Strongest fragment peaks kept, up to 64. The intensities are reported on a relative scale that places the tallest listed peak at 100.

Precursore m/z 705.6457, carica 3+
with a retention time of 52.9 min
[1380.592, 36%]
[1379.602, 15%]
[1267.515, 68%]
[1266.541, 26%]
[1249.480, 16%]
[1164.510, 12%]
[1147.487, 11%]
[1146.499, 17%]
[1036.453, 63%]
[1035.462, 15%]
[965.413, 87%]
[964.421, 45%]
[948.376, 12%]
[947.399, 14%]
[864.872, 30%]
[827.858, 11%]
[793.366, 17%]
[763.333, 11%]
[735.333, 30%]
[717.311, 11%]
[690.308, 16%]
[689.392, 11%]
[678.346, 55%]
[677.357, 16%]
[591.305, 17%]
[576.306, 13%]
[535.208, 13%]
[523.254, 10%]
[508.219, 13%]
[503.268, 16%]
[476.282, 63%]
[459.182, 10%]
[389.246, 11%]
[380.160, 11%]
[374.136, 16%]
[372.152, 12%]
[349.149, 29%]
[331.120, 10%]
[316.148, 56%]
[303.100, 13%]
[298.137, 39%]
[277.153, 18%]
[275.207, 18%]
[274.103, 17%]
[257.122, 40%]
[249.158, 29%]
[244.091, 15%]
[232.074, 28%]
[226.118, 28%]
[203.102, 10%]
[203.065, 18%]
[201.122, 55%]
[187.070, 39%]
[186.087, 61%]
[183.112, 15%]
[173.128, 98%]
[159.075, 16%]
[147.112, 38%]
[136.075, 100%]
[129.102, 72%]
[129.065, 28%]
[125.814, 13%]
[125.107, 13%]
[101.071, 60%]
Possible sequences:
* LSDAGQYLCQAGDDSN[Deamidated]SNKK, probability 95%
Molecular formula: C85H135N25O36S; Calculated monoisotopic mass: 2113.9222 Da; Matched intensity: 83%; Cleavages seen: 15 of 19; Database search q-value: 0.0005; From protein: Polymeric immunoglobulin receptor (PIGR, P01833); Position in protein: 212-231; Residues the ladder does not order: L1-S2, G5-Y7, G12-D13
Fragment assignments: 101.071 is imm. Q | 129.065 is int(AG) | 129.102 is y1-H2O | 136.075 is imm. Y | 147.112 is y1 | 159.075 is int(DA-CO) | 173.128 is a2 | 183.112 is b2-H2O | 186.087 is int(GQ) | 187.070 is int(DA) | 201.122 is b2 | 203.065 is int(SD) | 232.074 is int(CQ) | 244.091 is int(DAG) | 249.158 is int(YL-CO) | 257.122 is int(AGQ) | 274.103 is int(SDA) | 275.207 is y2 | 277.153 is int(YL) | 298.137 is b3-H2O | 316.148 is b3 | 331.120 is int(SDAG) | 349.149 is int(GQY) | 372.152 is int(DAGQ) | 380.160 is int(YLC) | 389.246 is y3 | 476.282 is y4 | 508.219 is int(QYLC) | 591.305 is y5 | 678.346 is y6 | 717.311 is b7-H2O | 735.333 is b7 | 763.333 is y14-H2O^2+ | 793.366 is y7 | 827.858 is y15-NH3^2+ | 864.872 is y16^2+ | 947.399 is y9-H2O | 948.376 is y9-NH3 | 965.413 is y9 | 1036.453 is y10 | 1146.499 is y11-H2O | 1147.487 is y11-NH3 | 1164.510 is y11 | 1267.515 is y12 | 1380.592 is y13

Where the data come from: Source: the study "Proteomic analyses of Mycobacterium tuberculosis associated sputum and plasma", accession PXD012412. Organisms in this study: Mycobacterium tuberculosis and Homo sapiens. Sample conditions: extract: FASP tryptic digest. Protein cleavage by trypsin. Acquisition details: instrument Q Exactive, fragmentation HCD.